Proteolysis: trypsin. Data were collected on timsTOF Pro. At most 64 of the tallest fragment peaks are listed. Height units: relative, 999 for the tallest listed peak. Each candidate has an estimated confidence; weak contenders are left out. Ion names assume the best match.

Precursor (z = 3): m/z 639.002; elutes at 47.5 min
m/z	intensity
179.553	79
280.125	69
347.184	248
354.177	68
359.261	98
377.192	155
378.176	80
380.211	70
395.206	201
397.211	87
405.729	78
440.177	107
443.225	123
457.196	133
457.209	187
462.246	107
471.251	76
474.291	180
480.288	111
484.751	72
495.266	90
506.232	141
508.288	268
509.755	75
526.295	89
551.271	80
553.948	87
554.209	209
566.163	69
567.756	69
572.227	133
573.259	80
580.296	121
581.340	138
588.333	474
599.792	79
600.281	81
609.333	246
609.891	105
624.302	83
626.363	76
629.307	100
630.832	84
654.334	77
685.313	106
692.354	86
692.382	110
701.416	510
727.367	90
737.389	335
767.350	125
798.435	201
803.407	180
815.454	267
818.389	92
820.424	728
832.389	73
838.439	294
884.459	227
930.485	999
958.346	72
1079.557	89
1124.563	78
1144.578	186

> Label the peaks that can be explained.
| m/z | ion |
|---|---|
| 359.261 | y(3) |
| 377.192 | b(3)-H2O |
| 378.176 | b(3)-NH3 |
| 395.206 | b(3) |
| 474.291 | y(4) |
| 480.288 | a(4) |
| 508.288 | b(4) |
| 581.340 | a(5) |
| 588.333 | y(5) |
| 609.333 | b(5) |
| 701.416 | y(6) |
| 737.389 | b(6) |
| 798.435 | y(7)-NH3 |
| 815.454 | y(7) |
| 820.424 | b(7)-H2O |
| 838.439 | b(7) |
| 930.485 | y(8) |

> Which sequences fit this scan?
* KEHITQTFDNINDLVK | high

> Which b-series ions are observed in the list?
b3, b4, b5, b6 and b7.

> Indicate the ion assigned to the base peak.
Identity of m/z 930.485: y(8) - the last 8 residues (DNINDLVK), charge 1+.